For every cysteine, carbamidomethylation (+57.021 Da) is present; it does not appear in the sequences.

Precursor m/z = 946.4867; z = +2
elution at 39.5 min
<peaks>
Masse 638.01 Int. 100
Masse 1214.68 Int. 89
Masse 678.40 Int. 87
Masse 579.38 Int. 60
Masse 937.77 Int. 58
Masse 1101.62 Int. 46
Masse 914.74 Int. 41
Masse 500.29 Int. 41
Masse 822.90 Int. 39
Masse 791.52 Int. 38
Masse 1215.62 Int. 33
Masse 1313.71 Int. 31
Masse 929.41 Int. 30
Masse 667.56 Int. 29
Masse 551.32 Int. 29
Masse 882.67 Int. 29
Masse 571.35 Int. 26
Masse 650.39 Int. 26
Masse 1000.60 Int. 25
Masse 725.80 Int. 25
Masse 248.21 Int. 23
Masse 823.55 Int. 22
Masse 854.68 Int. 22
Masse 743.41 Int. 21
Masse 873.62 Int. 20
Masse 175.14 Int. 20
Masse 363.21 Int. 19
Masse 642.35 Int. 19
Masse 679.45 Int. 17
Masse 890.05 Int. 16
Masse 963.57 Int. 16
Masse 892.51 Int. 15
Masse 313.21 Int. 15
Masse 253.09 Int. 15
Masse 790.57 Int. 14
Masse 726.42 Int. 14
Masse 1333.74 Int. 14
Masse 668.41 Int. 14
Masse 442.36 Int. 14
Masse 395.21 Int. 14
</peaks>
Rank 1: LAQEHVLTAWTAAHDTK
Confidence: 0.99
Modifications: none; Molecular formula: C84H130N24O26; Precursor mass error: +0.0 ppm; Matched intensity: 75%; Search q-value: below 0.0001; Neutral mass: 1890.959 Da
What each peak is: y2 248.21, b3 313.21, y3 363.21, b4 442.36, y4 500.29, a5 or y10++ 551.32, y5 571.35, b5 579.38, y6 642.35, a6 650.39, b6 678.40, b6 iso1 679.45, y13++ 725.80, y7 743.41, y14++ 790.57, b7 791.52, b15++ 822.90, y15++ 854.68, b16++ 873.62, y16++ 890.05, b8 892.51, y8 929.41, precursor-H2O++ 937.77, b9 963.57, y9 1000.60, y10 1101.62, y11 1214.68, y11 iso1 1215.62, y12 1313.71

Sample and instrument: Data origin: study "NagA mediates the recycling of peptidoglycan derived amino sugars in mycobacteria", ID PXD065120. Origin (species): Mycolicibacterium smegmatis. The sample: material: whole cells; medium: Middlebrook 7H9; time: mid-exponential phase (OD600 0.8); genotype: wild type. Digestion enzyme: trypsin. Instrument used: Orbitrap Fusion. Fragment m/z values are accurate only to about 0.5.